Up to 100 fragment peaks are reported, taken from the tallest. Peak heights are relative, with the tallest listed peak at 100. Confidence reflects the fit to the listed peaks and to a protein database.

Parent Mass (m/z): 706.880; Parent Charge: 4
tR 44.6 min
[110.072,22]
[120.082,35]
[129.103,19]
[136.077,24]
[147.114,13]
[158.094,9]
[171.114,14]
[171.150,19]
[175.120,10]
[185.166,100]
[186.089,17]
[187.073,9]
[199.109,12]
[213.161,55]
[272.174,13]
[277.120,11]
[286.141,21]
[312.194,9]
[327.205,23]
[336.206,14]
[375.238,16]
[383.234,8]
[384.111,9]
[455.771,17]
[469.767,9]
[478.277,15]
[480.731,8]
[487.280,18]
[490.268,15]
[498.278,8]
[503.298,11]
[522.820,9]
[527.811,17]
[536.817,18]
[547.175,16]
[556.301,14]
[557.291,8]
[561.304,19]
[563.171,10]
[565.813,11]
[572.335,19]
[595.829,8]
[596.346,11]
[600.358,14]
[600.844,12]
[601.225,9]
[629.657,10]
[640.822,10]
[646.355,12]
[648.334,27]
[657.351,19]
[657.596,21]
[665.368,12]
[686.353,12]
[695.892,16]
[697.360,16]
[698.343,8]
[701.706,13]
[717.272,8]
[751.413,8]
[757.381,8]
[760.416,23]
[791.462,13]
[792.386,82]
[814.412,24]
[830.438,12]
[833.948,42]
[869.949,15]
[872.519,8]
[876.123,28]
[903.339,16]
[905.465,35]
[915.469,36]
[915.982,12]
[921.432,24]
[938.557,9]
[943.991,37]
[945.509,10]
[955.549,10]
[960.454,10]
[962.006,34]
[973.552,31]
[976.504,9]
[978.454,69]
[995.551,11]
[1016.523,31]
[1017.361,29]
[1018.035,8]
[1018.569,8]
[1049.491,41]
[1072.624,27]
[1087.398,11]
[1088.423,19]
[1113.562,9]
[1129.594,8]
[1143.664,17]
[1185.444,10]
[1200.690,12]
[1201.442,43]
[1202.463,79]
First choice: VVHAKGAGAFGYFEVTHDITKYSKAK [0.99]
PTMs: none
Formula: C131H198N34O36
Theoretical neutral mass: 2823.4708 Da
Explained intensity: 22%
Bonds covered: 12 of 25
From protein: Catalase (CAT, P04040)
Observed mass: 2823.491 Da
Residues whose order the peaks leave open: A4-A9, H17-K21, Y22-A25
Explained peaks: 147.114 y1, 596.346 y5, 595.829 y10++, 646.355 y11++, 695.892 y12++, 760.416 y13++, 833.948 y14++, 556.301 y14+++, 943.991 y16++, 629.657 y16+++, 830.438 y23+++, 876.123 y24+++, 336.206 b3, 791.462 b9, 469.767 b10++, 995.551 b11, 498.278 b11++, 129.103 y1-H2O, 751.413 y13-H2O++, 171.150 a2, 186.089 int(GAG), 110.072 imm H, 120.082 imm F, 136.077 imm Y

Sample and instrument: Taxonomy: Homo sapiens. The digestion used trypsin. The technique used to fragment the peptides was HCD.